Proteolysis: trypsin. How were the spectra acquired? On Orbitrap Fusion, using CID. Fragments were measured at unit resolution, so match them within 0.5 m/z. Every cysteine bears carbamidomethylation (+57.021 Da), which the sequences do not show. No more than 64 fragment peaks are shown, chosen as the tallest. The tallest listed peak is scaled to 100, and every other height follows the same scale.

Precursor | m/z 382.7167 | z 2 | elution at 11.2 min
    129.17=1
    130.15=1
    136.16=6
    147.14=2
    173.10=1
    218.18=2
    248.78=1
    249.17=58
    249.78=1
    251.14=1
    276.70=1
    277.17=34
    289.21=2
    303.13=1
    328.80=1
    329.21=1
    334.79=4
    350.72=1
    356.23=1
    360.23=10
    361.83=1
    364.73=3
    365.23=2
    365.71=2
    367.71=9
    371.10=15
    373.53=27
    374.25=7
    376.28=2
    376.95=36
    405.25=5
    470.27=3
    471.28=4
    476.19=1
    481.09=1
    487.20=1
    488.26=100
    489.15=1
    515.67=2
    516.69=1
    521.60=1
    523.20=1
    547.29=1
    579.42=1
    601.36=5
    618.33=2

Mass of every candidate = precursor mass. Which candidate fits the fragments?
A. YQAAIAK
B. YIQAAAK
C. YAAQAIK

The answer is B, YIQAAAK. Matched ions (b and y): 5 for A, 11 for B and 3 for C.

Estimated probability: 99%
Fragment annotation: 289.21 y3 | 360.23 y4 | 488.26 y5 | 277.17 b2 | 405.25 b3 | 470.27 y5-H2O | 471.28 y5-NH3 | 249.17 a2 | 373.53 p-H2O 2+ | 489.15 y5 13C